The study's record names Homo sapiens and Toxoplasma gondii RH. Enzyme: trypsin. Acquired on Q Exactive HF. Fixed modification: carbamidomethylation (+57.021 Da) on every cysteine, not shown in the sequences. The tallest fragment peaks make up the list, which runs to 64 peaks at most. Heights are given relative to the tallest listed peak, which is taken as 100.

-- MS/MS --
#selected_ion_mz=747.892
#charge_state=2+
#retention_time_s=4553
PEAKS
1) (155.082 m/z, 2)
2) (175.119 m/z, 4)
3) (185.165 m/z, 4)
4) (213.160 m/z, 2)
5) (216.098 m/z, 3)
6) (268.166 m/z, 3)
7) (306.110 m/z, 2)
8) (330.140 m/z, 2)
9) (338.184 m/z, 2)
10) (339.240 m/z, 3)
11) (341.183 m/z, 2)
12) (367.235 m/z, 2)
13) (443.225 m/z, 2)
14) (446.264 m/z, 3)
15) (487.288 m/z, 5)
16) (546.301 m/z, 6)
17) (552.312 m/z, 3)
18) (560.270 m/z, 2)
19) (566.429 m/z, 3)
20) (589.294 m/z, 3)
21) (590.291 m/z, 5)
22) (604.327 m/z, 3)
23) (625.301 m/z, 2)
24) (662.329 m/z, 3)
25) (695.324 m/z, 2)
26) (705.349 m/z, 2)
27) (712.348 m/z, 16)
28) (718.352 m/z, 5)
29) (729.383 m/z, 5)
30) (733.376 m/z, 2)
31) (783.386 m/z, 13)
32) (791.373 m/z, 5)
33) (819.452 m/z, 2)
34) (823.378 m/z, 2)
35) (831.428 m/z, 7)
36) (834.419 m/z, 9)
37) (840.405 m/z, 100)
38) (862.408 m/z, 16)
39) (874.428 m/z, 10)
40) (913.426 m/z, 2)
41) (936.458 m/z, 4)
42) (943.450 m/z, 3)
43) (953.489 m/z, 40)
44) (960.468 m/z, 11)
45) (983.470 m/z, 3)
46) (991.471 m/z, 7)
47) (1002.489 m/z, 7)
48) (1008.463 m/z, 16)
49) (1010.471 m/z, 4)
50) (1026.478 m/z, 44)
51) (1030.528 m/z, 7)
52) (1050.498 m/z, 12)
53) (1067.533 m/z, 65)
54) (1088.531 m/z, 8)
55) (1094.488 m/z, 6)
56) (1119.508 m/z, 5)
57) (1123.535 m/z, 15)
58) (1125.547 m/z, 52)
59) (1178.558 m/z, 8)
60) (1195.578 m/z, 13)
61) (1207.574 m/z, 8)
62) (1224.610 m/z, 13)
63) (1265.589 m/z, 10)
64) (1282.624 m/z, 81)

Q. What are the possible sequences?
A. LVSQNLGACTLYR [99%]

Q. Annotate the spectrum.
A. 840.41 [y7], 1282.62 [y11], 1067.53 [y9], 953.49 [y8], 712.35 [y5], 783.39 [y6], 1050.50 [y9-NH3], 1265.59 [y11-NH3], 1178.56 [y10-NH3], 185.17 [a2], 936.46 [y8-NH3], 175.12 [y1], 589.29 [y10-H2O²⁺], 216.10 [SQ internal], 552.31 [y4], 330.14 [SQN internal], 213.16 [b2], 338.18 [y2], 695.32 [y5-NH3], 823.38 [y7-NH3], 443.23 [SQNL internal]

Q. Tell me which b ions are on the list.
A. b2.

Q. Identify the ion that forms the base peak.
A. At m/z 840.405: y7, corresponding to the last 7 residues (GACTLYR), charge 1+.

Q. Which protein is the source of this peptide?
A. asparaginase (BN1205_082500, B9QDU8, Toxoplasma gondii), residues 652 to 664.

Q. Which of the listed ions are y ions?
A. y1, y2, y4, y5, y6, y7, y8, y9 and y11.